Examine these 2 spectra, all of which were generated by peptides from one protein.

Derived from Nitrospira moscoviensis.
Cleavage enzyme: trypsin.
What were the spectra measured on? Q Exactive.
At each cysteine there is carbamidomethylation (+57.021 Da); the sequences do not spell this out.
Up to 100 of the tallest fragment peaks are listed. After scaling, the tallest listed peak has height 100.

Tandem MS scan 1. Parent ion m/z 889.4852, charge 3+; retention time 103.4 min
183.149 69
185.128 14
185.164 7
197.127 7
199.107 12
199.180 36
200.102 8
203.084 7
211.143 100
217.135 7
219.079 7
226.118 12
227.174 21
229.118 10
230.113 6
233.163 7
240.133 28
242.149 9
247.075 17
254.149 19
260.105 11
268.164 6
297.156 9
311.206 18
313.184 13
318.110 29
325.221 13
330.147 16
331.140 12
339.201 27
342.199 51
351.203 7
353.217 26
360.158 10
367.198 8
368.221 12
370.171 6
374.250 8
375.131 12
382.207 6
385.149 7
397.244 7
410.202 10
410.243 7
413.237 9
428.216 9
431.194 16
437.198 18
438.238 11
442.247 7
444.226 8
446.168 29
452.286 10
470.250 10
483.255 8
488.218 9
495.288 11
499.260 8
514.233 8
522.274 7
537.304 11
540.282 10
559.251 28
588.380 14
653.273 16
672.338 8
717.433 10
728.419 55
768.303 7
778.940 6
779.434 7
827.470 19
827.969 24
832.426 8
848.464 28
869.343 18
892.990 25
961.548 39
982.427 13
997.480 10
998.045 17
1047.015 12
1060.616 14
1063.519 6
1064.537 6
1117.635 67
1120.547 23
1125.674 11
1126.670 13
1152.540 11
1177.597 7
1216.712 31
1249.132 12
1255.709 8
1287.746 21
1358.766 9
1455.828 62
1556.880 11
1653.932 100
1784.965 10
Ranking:
  LIDMAGAPIMPTPAAVGVIMETIAKR: confident
Ions assigned:
199.180,a2
200.102,int(AGA)
226.118,int(GAP)
227.174,b2
240.133,int(PAA)
242.149,int(AAV)
260.105,int(MAG)
297.156,int(AGAP)
318.110,int(DMA)
330.147,int(MPT)
331.140,int(MAGA)
339.201,int(GAPI)
342.199,b3
360.158,int(IDM)
367.198,int(PTPA)
374.250,y3
375.131,int(DMAG)
431.194,int(IDMA)
495.288,int(PAAVGV)
537.304,int(PTPAAV)
540.282,int(PIMPT)
588.380,y5
672.338,b7
717.433,y6
728.419,y14^2
778.940,y15^2
827.470,y16^2
827.969,y16^2 iso1
848.464,y7
892.990,y17^2
961.548,y8
1060.616,y9
1117.635,y10
1216.712,y11
1287.746,y12
1358.766,y13
1455.828,y14
1556.880,y15
1653.932,y16
1784.965,y17
Another precursor seems to contribute: GIGSLFVTNDREIIGILTDTDMMR [z=3] - y3 437.198, y5 653.273, y6 768.303, y7 869.343, y8 982.427, y10 1152.540

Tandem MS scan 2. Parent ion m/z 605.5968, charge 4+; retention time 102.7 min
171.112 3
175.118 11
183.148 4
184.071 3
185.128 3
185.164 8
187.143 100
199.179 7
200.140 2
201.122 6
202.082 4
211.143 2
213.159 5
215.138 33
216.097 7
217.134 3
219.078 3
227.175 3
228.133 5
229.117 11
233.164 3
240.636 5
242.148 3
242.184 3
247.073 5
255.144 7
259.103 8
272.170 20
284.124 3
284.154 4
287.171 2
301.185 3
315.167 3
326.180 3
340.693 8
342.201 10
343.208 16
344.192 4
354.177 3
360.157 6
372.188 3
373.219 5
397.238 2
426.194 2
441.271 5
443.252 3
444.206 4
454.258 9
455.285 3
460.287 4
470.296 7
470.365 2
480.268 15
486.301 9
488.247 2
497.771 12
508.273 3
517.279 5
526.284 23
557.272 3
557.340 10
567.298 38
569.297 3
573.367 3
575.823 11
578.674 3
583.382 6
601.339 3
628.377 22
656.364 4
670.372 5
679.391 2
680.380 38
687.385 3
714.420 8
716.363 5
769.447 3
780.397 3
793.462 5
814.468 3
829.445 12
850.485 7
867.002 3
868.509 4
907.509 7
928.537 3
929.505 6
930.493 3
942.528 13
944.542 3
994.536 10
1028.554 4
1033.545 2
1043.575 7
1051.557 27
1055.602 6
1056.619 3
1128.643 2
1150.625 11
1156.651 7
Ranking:
  TLIDMLKLDLIVGSGGILSHAPR: confident
Ions assigned:
171.112,int(GI)
175.118,y1
184.071,int(GSG-H2O)
185.164,int(IV-CO)
187.143,a2
199.179,int(LI-CO)
201.122,int(LS)
202.082,int(GSG)
213.159,int(IV)
215.138,b2
219.078,int(DM-CO)
227.175,int(LI)
228.133,int(GGI)
229.117,int(ID)
240.636,y4^2
242.184,int(LK)
247.073,int(DM)
255.144,y2-NH3
259.103,int(GSGG)
272.170,y2
284.154,y5^2
315.167,int(SGGI)
326.180,y3-NH3
340.693,y6^2
342.201,int(LID)
343.208,y3
360.157,int(IDM)
397.238,y7^2
441.271,int(DLIV)
443.252,b4
454.258,y9^2
455.285,int(LDLI)
470.296,int(LKLD)
480.268,y4
497.771,y10^2
517.279,y11-H2O^2
526.284,y11^2
567.298,y5
575.823,y12^2
601.339,prec-NH3^4
680.380,y6
793.462,y7
850.485,y8
867.002,y17^2
907.509,y9
928.537,b8
994.536,y10
1033.545,y11-H2O
1043.575,b9
1051.557,y11
1150.625,y12
1156.651,b10

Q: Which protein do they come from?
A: Methylaspartate mutase (NITMOv2_3302, A0A0K2GFF6).

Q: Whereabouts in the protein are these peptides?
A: LIDMAGAPIMPTPAAVGVIMETIAKR (266-291), TLIDMLKLDLIVGSGGILSHAPR (422-444).

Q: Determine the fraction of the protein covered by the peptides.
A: Residues covered: 49; residues in the protein: 615; coverage: 8%.